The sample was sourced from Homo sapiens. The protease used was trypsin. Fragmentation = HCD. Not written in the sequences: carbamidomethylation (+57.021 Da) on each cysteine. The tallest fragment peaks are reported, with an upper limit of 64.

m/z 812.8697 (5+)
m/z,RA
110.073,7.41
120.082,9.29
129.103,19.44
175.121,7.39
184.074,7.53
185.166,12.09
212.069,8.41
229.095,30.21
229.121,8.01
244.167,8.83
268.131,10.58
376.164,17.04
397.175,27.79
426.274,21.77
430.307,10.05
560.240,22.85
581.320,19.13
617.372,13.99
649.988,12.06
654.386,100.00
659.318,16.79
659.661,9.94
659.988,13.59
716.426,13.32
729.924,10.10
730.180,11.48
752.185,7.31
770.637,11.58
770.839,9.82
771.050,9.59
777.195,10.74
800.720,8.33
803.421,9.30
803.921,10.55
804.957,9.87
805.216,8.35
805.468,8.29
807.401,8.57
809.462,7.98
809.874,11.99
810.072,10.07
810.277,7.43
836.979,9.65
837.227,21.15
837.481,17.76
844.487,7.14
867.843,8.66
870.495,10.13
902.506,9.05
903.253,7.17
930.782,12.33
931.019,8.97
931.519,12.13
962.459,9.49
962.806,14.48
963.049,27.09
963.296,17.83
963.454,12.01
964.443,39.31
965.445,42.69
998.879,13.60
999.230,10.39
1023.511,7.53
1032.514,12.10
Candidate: LVKLESGLKVYGGDDRIGALTHKITHLSTLQVGSLNVK
Estimated confidence: 0.60
Could also be: -
Annotation:
  110.073 imm(H)
  129.103 y1-H2O
  185.166 a2
  617.372 y6
  716.426 y7
  805.468 y15++
  809.462 prec-NH3^5
  844.487 y8
  867.843 y24+++